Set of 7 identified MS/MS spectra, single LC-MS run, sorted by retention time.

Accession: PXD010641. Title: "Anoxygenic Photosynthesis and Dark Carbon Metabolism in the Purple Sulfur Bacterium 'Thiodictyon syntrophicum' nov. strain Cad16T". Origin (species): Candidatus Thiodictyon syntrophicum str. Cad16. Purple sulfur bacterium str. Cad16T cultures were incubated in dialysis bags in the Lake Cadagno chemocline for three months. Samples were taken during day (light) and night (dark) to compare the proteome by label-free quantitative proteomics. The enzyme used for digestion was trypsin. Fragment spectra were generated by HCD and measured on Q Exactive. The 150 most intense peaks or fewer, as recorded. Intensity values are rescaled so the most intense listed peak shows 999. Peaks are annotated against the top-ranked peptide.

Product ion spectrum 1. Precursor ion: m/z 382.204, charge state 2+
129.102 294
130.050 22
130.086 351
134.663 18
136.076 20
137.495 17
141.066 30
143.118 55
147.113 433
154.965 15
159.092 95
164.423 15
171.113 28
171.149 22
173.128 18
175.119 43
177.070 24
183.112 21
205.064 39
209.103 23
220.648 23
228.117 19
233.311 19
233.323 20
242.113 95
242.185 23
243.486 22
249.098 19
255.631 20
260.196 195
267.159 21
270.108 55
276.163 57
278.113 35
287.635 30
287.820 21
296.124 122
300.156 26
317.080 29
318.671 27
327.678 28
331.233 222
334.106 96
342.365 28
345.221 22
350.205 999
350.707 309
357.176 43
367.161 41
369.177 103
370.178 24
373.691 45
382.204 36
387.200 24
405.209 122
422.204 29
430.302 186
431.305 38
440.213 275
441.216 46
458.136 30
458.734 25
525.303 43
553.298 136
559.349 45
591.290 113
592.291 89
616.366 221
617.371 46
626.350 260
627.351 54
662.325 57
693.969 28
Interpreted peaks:
ion	m/z
y1	147.113
y2	260.196
y3	331.233
y4	430.302
y5	559.349
y6	616.366
b2	205.064
b3	334.106
y1-H2O	129.102
y1-NH3	130.086
y2-H2O	242.185
b2-CH4SO	141.066
b3-CH4SO	270.108
b4-CH4SO	369.177
b5-CH4SO	440.213
b6-CH4SO	553.298
a2	177.070
p-CH4SO++	350.205
p-NH3++	373.691
p++	382.204
internal EVA	300.156
internal GEVA	357.176
p-CH4SO++ 13C	350.707
b4-CH4SO 13C	370.178
y4 13C	431.305
b5-CH4SO 13C	441.216
y6 13C	617.371
Sequences that fit:
  M(ox)GEVALK | 0.99
Molecular formula: C32H58N8O11S | Intensity explained: 69% | Bond coverage: 6 of 6 | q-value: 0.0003 | Protein match: Pyruvate dehydrogenase E1 component (THSYN_01165, A0A2K8U295) | Protein's organism: Candidatus Thiodictyon | Precursor neutral mass: 762.393 Da

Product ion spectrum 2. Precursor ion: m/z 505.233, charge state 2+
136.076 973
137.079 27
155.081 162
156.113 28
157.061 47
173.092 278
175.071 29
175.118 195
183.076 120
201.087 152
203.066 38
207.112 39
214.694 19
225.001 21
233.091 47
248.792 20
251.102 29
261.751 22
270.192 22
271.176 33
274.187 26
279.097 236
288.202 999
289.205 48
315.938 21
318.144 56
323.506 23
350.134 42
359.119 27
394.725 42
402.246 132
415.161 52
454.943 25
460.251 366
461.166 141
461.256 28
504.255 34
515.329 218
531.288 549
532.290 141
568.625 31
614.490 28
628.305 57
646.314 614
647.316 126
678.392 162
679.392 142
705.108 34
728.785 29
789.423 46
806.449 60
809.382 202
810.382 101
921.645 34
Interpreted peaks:
ion	m/z
y1	175.118
y2	288.202
y4	460.251
y5	531.288
y6	646.314
y7	809.382
b2	201.087
y2-H2O	270.192
y2-NH3	271.176
y6-H2O	628.305
b2-H2O	183.076
b4-H2O	461.166
a2	173.092
internal YD-CO	251.102
internal YD	279.097
internal AYD	350.134
internal DAGD	359.119
imm(Y)	136.076
imm(Y) 13C	137.079
y2 13C	289.205
y4 13C	461.256
y5 13C	532.290
y6 13C	647.316
y7 13C	810.382
Sequences that fit:
  EAYDAGDLR | 0.99
Molecular formula: C42H64N12O17 | Intensity explained: 77% | Bond coverage: 6 of 8 | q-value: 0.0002 | Protein match: Uncharacterized protein (THSYN_13565, A0A2K8UGV2) | Protein's organism: Candidatus Thiodictyon | Precursor neutral mass: 1008.451 Da

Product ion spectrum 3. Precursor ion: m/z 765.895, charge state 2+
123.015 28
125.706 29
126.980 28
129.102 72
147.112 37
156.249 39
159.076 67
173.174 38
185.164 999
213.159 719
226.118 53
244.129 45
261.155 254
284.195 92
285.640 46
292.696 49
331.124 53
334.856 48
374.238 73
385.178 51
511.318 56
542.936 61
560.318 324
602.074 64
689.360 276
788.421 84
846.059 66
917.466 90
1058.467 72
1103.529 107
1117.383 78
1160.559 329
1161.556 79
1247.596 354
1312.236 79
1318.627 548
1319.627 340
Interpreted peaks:
ion	m/z
y1	147.112
y2	261.155
y3	374.238
y4	560.318
y5	689.360
y6	788.421
y7	917.466
y9	1103.529
y10	1160.559
y11	1247.596
y12	1318.627
b2	213.159
b3	284.195
y1-H2O	129.102
y2-NH3	244.129
a2	185.164
internal AS	159.076
internal SGGE	331.124
y10 13C	1161.556
y12 13C	1319.627
Sequences that fit:
  LVASGGEEVEWINK | 0.99
Molecular formula: C68H107N17O23 | Intensity explained: 85% | Bond coverage: 11 of 13 | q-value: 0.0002 | Protein match: CARDB domain-containing protein (THSYN_09635, A0A2K8UGR2) | Protein's organism: Candidatus Thiodictyon | Precursor neutral mass: 1529.775 Da

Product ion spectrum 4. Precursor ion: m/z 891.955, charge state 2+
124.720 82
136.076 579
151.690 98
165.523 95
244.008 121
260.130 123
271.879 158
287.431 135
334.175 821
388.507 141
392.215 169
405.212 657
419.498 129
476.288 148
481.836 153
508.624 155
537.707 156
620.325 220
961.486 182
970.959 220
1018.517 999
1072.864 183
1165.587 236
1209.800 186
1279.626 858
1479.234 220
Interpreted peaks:
ion	m/z
y4	392.215
y6	620.325
y10	961.486
y11	1018.517
y12	1165.587
y13	1279.626
b3	334.175
b4	405.212
imm(Y)	136.076
Sequences that fit:
  GLYAVNFGGGQVDITSGK | 0.90
Molecular formula: C79H123N21O26 | Intensity explained: 65% | Bond coverage: 8 of 17 | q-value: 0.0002 | Protein match: Metalloprotease TldD (THSYN_02765, A0A2K8U4L0) | Protein's organism: Candidatus Thiodictyon | Precursor neutral mass: 1781.895 Da

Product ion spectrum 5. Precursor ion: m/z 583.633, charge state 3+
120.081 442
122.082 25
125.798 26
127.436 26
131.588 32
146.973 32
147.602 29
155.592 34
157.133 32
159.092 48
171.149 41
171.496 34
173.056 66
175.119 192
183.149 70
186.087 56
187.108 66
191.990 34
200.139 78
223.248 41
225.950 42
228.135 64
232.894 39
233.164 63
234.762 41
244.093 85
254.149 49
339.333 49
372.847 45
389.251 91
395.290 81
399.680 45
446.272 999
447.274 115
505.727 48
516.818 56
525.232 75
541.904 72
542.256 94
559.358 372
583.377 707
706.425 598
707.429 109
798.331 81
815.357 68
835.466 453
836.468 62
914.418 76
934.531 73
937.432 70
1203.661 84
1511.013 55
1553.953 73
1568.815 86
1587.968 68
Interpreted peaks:
ion	m/z
y1	175.119
y3	389.251
y4	446.272
y5	559.358
y6	706.425
y7	835.466
y8	934.531
b2	173.056
b3	244.093
b6	542.256
b9	815.357
b10	914.418
b6-NH3	525.232
b9-NH3	798.331
internal AN	186.087
internal NL-CO	200.139
internal NL	228.135
imm(F)	120.081
y4 13C	447.274
y6 13C	707.429
y7 13C	836.468
Sequences that fit:
  DGAANLSDAVEFIGTLR | 0.99
Molecular formula: C75H121N21O27 | Intensity explained: 64% | Bond coverage: 10 of 16 | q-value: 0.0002 | Protein match: Cyclic nucleotide-binding protein (THSYN_27885, A0A2K8UFR3) | Protein's organism: Candidatus Thiodictyon | Precursor neutral mass: 1747.877 Da

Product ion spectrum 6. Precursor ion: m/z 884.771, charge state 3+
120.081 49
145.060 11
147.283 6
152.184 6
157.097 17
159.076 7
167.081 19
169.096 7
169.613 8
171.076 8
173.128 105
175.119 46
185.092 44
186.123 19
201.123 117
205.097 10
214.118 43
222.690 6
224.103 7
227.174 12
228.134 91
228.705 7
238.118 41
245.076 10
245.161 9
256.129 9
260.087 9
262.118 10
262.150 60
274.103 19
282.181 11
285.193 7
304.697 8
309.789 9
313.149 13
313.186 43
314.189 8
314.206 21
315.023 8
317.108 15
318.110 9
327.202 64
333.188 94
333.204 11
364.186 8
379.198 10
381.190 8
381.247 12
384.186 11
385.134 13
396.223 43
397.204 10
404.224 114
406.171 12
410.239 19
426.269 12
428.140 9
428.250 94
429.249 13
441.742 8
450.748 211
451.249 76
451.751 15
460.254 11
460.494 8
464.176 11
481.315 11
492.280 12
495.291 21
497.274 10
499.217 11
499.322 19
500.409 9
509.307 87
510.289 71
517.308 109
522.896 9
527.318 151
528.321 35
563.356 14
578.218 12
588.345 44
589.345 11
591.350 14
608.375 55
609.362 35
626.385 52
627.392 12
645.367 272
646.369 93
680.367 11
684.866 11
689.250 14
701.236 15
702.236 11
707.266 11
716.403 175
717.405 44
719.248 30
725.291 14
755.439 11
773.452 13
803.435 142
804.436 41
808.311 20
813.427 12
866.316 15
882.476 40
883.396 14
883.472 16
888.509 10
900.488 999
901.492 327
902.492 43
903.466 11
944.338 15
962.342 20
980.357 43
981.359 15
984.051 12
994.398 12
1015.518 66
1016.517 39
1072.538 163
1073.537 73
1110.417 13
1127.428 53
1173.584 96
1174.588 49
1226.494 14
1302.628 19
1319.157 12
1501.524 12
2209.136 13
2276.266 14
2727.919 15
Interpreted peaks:
ion	m/z
y1	175.119
y2	262.150
y3	333.188
y4	404.224
y5	517.308
y6	588.345
y7	645.367
y8	716.403
y9	803.435
y10	900.488
y10++	450.748
y11	1015.518
y12	1072.538
y13	1173.584
y14	1302.628
b2	201.123
b3	314.206
b4	428.250
b5	527.318
b6	626.385
b7	773.452
y10-H2O	882.476
y10-H2O++	441.742
b4-H2O	410.239
b5-H2O	509.307
b5-NH3	510.289
b6-H2O	608.375
b6-NH3	609.362
b7-H2O	755.439
a2	173.128
a5	499.322
internal GS	145.060
internal PS-CO	157.097
internal TG	159.076
internal PS-H2O	167.081
internal PS	185.092
internal NV-CO	186.123
internal FG	205.097
internal NV	214.118
internal II	227.174
internal IN	228.134
internal PSA-H2O	238.118
internal DE	245.076
internal PSA	256.129
internal SGD	260.087
internal FGG	262.118
internal TGD	274.103
internal PSAG	313.149
internal NVV	313.186
internal GSGD	317.108
internal INV	327.202
internal PSAGA	384.186
internal INVV	426.269
internal NVVF	460.254
internal PSAGAL	497.274
imm(F)	120.081
internal NVV 13C	314.189
b4 13C	429.249
y10++ 13C	451.249
y10++ 13C2	451.751
b5 13C	528.321
y6 13C	589.345
b6 13C	627.392
y7 13C	646.369
y8 13C	717.405
y9 13C	804.436
y10-H2O 13C	883.472
y10 13C	901.492
y10 13C2	902.492
y11 13C	1016.517
y12 13C	1073.537
y13 13C	1174.588
Sequences that fit:
  SIINVVFGGFGSGDETGDPSAGALAASR | 0.99
Molecular formula: C114H178N32O41 | Intensity explained: 86% | Bond coverage: 20 of 27 | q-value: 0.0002 | Protein match: NAD(P) transhydrogenase subunit beta (THSYN_28155, A0A2K8UFV7) | Protein's organism: Candidatus Thiodictyon | Precursor neutral mass: 2651.291 Da

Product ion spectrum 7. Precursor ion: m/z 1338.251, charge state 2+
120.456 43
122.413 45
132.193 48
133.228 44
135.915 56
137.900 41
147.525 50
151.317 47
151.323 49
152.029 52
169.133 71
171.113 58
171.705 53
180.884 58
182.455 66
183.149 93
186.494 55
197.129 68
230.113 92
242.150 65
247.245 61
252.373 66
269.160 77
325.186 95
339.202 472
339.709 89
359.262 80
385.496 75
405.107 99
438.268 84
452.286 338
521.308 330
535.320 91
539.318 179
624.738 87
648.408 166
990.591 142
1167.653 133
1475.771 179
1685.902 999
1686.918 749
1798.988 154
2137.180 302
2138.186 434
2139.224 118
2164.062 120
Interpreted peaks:
ion	m/z
y3	359.262
y14	1475.771
y16	1685.902
y17	1798.988
y20	2137.180
b2	171.113
b3	242.150
b6	539.318
b10	990.591
b4-H2O	325.186
b6-H2O	521.308
internal PV-CO	169.133
internal PV	197.129
internal GAT	230.113
internal PLQ	339.202
internal VPLQ	438.268
internal PLQL	452.286
internal PVPLQ	535.320
internal PVPLQL	648.408
y16 13C	1686.918
y20 13C	2138.186
Sequences that fit:
  LGATPVPLQLPIGAEENFVGVVDLVK | 0.90
Molecular formula: C124H203N29O36 | Intensity explained: 75% | Bond coverage: 7 of 25 | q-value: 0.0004 | Protein match: Elongation factor G (fusA, A0A2K8UDK0) | Protein's organism: Candidatus Thiodictyon | Precursor neutral mass: 2674.487 Da